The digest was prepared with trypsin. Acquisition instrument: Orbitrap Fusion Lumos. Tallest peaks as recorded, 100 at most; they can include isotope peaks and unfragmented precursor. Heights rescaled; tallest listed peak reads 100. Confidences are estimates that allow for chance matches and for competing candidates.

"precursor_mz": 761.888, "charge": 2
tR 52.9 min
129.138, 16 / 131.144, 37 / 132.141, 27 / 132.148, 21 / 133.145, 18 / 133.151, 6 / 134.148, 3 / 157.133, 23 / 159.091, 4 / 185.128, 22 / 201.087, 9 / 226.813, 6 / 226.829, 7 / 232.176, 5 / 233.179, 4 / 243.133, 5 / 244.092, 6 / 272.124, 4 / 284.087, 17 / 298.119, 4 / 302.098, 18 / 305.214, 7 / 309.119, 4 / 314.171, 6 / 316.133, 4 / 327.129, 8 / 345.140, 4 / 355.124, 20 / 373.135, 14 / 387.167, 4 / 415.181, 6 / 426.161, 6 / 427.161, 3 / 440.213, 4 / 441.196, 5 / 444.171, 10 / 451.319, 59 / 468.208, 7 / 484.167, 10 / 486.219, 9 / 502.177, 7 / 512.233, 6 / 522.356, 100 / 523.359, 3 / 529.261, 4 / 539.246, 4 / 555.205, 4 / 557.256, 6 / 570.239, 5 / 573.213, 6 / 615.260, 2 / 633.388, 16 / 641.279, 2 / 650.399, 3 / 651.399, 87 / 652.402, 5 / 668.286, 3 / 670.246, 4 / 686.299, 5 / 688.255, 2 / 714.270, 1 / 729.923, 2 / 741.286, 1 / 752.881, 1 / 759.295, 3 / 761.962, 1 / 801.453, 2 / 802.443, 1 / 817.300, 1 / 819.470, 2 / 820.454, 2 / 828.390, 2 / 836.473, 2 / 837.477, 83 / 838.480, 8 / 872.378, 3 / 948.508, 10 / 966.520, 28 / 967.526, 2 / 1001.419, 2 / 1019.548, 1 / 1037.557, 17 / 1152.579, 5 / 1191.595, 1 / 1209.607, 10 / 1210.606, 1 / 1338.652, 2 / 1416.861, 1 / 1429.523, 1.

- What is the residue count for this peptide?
  Residue count: 11.

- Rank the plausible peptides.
  1) ALEGDAEWEAK(tmtpro) | secure

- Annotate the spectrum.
    129.138 reporter ion
  131.144 reporter ion
  132.141 reporter ion
  132.148 reporter ion
  133.145 reporter ion
  133.151 reporter ion
  134.148 reporter ion
  157.133 a2
  159.091 imm(W)
  185.128 b2
  201.087 internal AE
  243.133 internal LE
  244.092 internal GDA
  284.087 internal EGD-H2O
  302.098 internal EGD
  305.214 whole tag
  314.171 b3
  373.135 internal EGDA
  387.167 internal AEW
  415.181 internal LEGD
  451.319 y1
  468.208 b5-H2O
  486.219 b5
  522.356 y2
  523.359 y2 M+1
  529.261 a6
  539.246 b6-H2O
  557.256 b6
  633.388 y3-H2O
  651.399 y3
  652.402 y3 M+1
  668.286 b7-H2O
  686.299 b7
  752.881 prec-H2O++
  819.470 y4-H2O
  820.454 y4-NH3
  837.477 y4
  838.480 y4 M+1
  872.378 b8
  948.508 y5-H2O
  966.520 y5
  967.526 y5 M+1
  1001.419 b9
  1019.548 y6-H2O
  1037.557 y6
  1152.579 y7
  1191.595 y8-H2O
  1209.607 y8
  1210.606 y8 M+1
  1338.652 y9

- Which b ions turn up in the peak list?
  b2, b3, b5, b6, b7, b8 and b9.

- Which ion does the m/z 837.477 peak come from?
  It is y4 at m/z 837.477: the last 4 residues (WEAK), charge 1+.

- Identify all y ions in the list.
  y1, y2, y3, y4, y5, y6, y7, y8 and y9.